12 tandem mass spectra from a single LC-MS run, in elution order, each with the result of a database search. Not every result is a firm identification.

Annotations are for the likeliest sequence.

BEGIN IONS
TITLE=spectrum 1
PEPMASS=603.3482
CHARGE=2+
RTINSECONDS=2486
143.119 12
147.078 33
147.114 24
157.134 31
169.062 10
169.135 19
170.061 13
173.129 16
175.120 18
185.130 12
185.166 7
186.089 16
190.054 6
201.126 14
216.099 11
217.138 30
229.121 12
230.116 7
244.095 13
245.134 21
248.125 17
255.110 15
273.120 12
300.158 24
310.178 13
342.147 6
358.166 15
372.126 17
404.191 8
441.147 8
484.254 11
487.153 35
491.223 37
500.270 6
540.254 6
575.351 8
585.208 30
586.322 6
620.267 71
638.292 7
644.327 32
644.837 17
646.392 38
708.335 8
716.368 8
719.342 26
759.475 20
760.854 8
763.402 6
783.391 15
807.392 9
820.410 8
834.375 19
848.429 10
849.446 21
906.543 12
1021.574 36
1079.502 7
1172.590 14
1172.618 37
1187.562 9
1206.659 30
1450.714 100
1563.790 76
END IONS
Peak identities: 147.114 y1 | 157.134 a2 | 185.130 b2 | 300.158 b3 | 575.351 y5 | 646.392 y6 | 759.475 y7 | 906.543 y8 | 1021.574 y9
Leading candidate: ALDFIASK[Carbamidomethyl]GVK
Match probability: 0.70

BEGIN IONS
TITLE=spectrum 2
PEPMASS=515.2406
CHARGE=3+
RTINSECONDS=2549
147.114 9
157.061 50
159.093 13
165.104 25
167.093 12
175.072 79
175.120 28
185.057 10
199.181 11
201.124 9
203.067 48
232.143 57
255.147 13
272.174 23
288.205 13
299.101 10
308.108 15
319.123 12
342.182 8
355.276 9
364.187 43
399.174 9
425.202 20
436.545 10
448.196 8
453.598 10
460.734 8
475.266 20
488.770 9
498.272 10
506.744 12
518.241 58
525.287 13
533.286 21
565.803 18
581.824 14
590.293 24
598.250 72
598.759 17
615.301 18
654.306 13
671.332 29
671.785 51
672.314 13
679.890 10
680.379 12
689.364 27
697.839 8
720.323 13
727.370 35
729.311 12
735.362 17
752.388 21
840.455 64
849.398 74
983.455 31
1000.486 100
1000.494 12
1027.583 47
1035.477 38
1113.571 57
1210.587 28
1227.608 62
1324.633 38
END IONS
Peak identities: 175.072 a2 | 175.120 y1 | 185.057 b2-H2O | 203.067 b2 | 255.147 y2-NH3 | 272.174 y2 | 299.101 b3-H2O | 342.182 int(NNL) | 364.187 y5++ | 533.286 y4 | 671.332 y10++ | 727.370 y5 | 840.455 y6 | 983.455 y7-NH3 | 1000.486 y7 | 1113.571 y8 | 1210.587 y9-NH3 | 1227.608 y9 | 1324.633 y10-NH3
Leading candidate: DSNNLC[Carbamidomethyl]LH[Carbamidomethyl]FNPR
Match probability: 0.75

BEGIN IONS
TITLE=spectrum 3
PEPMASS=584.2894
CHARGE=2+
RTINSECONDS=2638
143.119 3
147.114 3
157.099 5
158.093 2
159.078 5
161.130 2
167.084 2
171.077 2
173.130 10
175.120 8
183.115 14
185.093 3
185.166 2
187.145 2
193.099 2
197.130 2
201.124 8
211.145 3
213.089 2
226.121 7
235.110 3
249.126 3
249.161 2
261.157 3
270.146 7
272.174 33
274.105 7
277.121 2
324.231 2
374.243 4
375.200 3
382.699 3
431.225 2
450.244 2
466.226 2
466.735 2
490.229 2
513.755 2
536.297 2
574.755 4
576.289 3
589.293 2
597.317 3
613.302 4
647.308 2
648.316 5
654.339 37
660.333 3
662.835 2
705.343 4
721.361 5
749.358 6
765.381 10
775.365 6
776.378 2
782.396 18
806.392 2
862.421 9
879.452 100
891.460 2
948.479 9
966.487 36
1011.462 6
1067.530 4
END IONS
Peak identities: nothing assigned
Leading candidate: unknown

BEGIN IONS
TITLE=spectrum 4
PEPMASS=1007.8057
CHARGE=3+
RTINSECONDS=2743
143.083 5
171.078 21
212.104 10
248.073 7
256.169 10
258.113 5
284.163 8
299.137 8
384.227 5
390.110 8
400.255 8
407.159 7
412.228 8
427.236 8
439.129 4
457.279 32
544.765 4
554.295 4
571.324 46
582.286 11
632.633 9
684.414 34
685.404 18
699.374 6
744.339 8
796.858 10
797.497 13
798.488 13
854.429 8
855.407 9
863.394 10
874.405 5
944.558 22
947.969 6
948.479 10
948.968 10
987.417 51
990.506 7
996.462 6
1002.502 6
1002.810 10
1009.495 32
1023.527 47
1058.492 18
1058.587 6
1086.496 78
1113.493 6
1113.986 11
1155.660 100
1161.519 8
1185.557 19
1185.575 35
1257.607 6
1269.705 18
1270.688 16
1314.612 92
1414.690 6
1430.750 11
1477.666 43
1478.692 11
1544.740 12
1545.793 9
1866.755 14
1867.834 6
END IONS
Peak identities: 212.104 int(NP) | 390.110 int(DC[Carbamidomethyl]N) | 400.255 y3 | 439.129 int(YDC[Carbamidomethyl]) | 457.279 y4 | 554.295 y5-NH3 | 571.324 y5 | 684.414 y6 | 744.339 b6 | 796.858 b13++ | 797.497 y7 | 854.429 y14++ | 944.558 y8 | 987.417 b8 | 1009.495 y17-NH3++ | 1058.492 a9 | 1058.587 y9 | 1086.496 b9 | 1155.660 y10 | 1185.557 b10 | 1269.705 y11 | 1314.612 b11 | 1477.666 b12 | 1544.740 y13 | 1866.755 b15
Leading candidate: KEEYGHNEVVEYDC[Carbamidomethyl]NPNFIINGPK[Formyl]K
Match probability: 0.90
PTMs: carbamidomethylation on C14 and formylation on K24
Source protein: Complement factor H-related protein 5 (CFHR5, Q9BXR6)
Order not shown by the fragments: K1-H6, N7-E8, P23-K25

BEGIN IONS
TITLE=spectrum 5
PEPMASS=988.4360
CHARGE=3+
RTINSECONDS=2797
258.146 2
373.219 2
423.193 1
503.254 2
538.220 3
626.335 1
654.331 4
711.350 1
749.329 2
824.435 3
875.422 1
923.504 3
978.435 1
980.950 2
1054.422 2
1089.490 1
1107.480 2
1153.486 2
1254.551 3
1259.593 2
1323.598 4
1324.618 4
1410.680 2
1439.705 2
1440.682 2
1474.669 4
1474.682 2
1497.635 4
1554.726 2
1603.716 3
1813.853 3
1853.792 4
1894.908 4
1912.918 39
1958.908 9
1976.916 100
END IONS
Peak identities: 258.146 b3 | 373.219 y3 | 749.329 y6 | 978.435 y8 | 1107.480 y9 | 1254.551 y10 | 1497.635 y13 | 1853.792 y16
Leading candidate: SVAVYGQYGGQPC[Carbamidomethyl]VGN[Deamidated]AFETQSC[Carbamidomethyl]EPTR
Match probability: 0.40

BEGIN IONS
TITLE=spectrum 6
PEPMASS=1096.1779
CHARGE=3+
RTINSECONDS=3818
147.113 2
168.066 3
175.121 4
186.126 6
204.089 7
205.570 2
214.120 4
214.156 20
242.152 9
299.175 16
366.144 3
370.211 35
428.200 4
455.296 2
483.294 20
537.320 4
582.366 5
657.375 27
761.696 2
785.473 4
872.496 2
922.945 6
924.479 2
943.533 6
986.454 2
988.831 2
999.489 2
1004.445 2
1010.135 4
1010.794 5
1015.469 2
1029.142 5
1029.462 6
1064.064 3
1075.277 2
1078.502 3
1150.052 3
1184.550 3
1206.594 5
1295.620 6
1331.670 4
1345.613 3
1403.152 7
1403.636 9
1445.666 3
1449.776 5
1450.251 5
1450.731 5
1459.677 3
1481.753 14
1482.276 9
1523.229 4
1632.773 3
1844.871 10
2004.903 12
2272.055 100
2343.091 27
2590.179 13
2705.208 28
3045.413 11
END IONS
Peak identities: 175.121 y1 | 214.156 a2 | 242.152 b2 | 299.175 b3 | 370.211 b4 | 428.200 int(PGLC[Carbamidomethyl]) | 483.294 b5 | 582.366 b6 | 657.375 y6 | 785.473 y7 | 872.496 y8 | 922.945 y16++ | 943.533 y9 | 1015.469 b10 | 1331.670 y12 | 1523.229 y28++ | 1632.773 y14 | 1844.871 y16 | 2004.903 y17 | 2272.055 y20 | 2343.091 y21 | 2590.179 y23 | 2705.208 y24 | 3045.413 y28
Leading candidate: [Carbamidomethyl]-ALGALVDSC[Carbamidomethyl]APGLC[Carbamidomethyl]PDWDSWDASKPVTNAR
Match probability: 0.75

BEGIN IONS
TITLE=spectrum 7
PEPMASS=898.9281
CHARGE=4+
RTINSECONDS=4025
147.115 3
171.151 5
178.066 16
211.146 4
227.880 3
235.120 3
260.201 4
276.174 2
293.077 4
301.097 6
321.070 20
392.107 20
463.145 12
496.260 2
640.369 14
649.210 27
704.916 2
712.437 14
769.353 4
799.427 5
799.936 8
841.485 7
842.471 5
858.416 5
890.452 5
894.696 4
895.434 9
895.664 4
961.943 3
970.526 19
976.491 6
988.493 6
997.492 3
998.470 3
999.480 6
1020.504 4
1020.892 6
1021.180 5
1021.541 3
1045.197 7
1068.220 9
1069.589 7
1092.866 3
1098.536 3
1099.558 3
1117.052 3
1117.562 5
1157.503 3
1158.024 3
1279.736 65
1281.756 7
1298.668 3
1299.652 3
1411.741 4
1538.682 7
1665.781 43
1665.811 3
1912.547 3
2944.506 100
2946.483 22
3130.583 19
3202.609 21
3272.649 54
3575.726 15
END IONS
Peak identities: 147.115 y1 | 211.146 int(PL) | 235.120 int(PH) | 260.201 y2 | 276.174 int(FK) | 293.077 a2 | 321.070 b2 | 392.107 b3 | 463.145 b4 | 640.369 y11++ | 649.210 b6 | 712.437 y6 | 841.485 y7 | 842.471 y14++ | 970.526 y8 | 1020.504 y25+++ | 1069.589 y9 | 1157.503 b19++ | 1279.736 y11 | 2944.506 y24 | 3130.583 y26 | 3272.649 y28
Leading candidate: C[Carbamidomethyl]C[Carbamidomethyl]AAADPHEC[Carbamidomethyl]YAK[Methyl]VFDEFKPLVEEPQNLIK
Match probability: 0.25
Close rivals: C[Carbamidomethyl]C[Carbamidomethyl]AAADPHE[Methyl]C[Carbamidomethyl]YAKVFDEFKPLVEEPQNLIK 0.05

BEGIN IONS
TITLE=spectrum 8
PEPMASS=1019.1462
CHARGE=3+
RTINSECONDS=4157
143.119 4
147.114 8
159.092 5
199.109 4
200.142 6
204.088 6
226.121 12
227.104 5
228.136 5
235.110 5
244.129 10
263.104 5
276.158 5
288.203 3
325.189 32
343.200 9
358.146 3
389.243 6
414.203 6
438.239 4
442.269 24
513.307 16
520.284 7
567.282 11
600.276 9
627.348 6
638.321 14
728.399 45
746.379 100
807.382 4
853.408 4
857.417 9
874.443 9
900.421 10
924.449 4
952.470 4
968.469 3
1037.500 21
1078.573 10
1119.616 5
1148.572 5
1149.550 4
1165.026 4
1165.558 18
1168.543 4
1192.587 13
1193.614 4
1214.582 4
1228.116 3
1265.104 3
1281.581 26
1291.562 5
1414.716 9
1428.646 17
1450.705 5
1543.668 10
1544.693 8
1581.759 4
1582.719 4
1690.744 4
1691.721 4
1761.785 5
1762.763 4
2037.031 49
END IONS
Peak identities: 147.114 y1 | 199.109 int(TP) | 226.121 b2-H2O | 227.104 int(PE) | 235.110 int(FD-CO) | 244.129 b2 | 263.104 int(FD) | 276.158 y2 | 325.189 b3-H2O | 343.200 b3 | 358.146 int(PEM) | 389.243 y3 | 438.239 int(PSGPV) | 442.269 b4 | 513.307 b5 | 520.284 y4 | 567.282 int(PSGPVE) | 600.276 int(PEMLE) | 627.348 b6 | 728.399 b7 | 746.379 y6 | 857.417 y7-NH3 | 874.443 y7 | 1037.500 y8 | 1281.581 y10 | 1428.646 y11 | 1543.668 y12 | 1690.744 y13 | 1761.785 y14
Leading candidate: [Carbamidomethyl]-VSVVANTPSGPVEAFDFDEYQPEMLEK
Match probability: 0.75

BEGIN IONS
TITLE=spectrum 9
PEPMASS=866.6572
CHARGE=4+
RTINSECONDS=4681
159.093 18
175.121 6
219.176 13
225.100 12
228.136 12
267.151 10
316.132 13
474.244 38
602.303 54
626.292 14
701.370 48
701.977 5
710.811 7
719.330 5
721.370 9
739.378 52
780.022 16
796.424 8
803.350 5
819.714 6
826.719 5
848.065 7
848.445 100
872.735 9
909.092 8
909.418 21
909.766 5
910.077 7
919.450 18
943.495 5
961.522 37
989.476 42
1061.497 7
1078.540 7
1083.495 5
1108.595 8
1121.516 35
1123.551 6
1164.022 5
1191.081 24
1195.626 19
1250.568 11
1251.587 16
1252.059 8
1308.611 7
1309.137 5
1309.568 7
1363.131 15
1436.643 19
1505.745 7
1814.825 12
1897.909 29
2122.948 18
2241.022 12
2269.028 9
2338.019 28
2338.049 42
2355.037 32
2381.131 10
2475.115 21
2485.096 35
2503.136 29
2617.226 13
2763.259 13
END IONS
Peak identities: nothing assigned
Leading candidate: no reliable match

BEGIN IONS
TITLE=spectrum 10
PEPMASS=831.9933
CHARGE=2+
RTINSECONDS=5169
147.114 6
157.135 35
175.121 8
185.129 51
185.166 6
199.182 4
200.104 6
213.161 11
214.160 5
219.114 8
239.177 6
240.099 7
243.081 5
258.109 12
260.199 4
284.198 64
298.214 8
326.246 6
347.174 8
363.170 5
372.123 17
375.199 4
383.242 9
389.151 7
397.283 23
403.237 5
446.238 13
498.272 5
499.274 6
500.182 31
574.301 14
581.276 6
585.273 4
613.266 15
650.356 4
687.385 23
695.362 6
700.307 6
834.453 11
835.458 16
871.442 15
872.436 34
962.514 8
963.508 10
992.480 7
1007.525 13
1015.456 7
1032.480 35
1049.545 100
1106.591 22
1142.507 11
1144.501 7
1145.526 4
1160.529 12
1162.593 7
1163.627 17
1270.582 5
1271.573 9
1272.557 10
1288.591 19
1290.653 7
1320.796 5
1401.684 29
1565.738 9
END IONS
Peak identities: 147.114 y1 | 157.135 a2 | 185.129 b2 | 260.199 y2 | 1007.525 b9 | 1106.591 b10 | 1320.796 y11
Leading candidate: ALTGH[Carbamidomethyl]LEEVVLALLK
Match probability: 0.65

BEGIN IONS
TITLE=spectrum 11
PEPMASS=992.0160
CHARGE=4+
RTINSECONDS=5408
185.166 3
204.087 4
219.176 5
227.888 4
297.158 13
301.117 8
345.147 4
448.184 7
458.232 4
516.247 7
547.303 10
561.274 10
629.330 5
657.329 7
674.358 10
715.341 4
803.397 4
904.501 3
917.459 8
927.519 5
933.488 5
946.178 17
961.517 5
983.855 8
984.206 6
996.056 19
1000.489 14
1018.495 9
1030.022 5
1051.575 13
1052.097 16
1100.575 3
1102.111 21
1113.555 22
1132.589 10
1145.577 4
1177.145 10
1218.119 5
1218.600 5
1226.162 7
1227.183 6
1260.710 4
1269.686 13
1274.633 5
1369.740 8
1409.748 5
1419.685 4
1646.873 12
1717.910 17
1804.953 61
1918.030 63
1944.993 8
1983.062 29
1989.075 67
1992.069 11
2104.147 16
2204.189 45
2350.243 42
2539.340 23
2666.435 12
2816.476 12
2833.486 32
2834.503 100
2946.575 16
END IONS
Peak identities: 297.158 int(PAQ) | 301.117 b3 | 448.184 b4 | 547.303 y4 | 561.274 b5 | 657.329 b6-NH3 | 674.358 b6 | 803.397 b7 | 917.459 b8 | 927.519 y7 | 1000.489 b9-H2O | 1018.495 b9 | 1051.575 y19++ | 1102.111 y20++ | 1113.555 b10-H2O | 1226.162 y22++ | 1269.686 y23++ | 1646.873 y14 | 1717.910 y15 | 1804.953 y16 | 1918.030 y17 | 1989.075 y18 | 2350.243 y21 | 2666.435 y24 | 2816.476 y26-H2O | 2834.503 y26
Leading candidate: ADNFLLENTLPAQSTFTLAISAYALSLGDK[Methyl]THPQFR
Match probability: 0.85
PTMs: methylation on K30
Source protein: Complement C5 (C5, P01031)
Order not shown by the fragments: A1-N3, P11-A12, Y23-D29, K30-H32, P33-R36

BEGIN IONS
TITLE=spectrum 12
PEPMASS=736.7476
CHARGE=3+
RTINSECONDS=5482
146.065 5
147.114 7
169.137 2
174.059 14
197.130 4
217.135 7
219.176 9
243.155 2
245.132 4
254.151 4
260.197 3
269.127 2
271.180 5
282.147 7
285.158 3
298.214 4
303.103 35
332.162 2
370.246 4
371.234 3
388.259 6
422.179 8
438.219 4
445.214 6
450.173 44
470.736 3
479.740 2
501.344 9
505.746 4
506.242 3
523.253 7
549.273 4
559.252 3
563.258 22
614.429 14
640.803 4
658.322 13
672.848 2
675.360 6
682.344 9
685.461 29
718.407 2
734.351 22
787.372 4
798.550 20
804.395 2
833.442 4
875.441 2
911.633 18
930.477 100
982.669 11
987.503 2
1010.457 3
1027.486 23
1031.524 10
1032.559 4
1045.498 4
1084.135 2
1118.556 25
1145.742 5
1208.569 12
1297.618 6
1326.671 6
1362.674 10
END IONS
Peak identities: 147.114 y1 | 260.197 y2 | 271.180 a2 | 282.147 b2-NH3 | 298.214 int(ALL) | 370.246 y3-H2O | 371.234 y3-NH3 | 388.259 y3 | 445.214 b3-NH3 | 501.344 y4 | 559.252 b4-NH3 | 614.429 y5 | 658.322 b5-NH3 | 675.360 b5 | 685.461 y6 | 787.372 b6-NH3 | 798.550 y7 | 804.395 b6 | 875.441 b7 | 911.633 y8 | 982.669 y9 | 1045.498 b9-H2O | 1145.742 y10 | 1208.569 b10-H2O | 1297.618 b11
Leading candidate: [Carbamidomethyl]-QLYNVEATSYALLALLQLK
Match probability: 0.45

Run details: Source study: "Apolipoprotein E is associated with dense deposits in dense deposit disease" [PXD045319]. The sample was taken from Homo sapiens. The study compares the glomerular proteome of two forms of C3 glomerulopathy, dense deposit disease and C3 glomerulonephritis, to explain why deposits appear dense only in dense deposit disease. Glomeruli were laser-microdissected from kidney biopsies of patient cases and controls and analysed by label-free LC-MS/MS. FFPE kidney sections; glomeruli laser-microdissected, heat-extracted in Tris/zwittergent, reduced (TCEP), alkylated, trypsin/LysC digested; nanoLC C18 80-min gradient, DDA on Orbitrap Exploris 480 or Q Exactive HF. Conditions of this sample: material: laser-microdissected glomeruli (FFPE kidney biopsy); clinical group: C3 glomerulonephritis. Proteins were subjected to digestion with trypsin.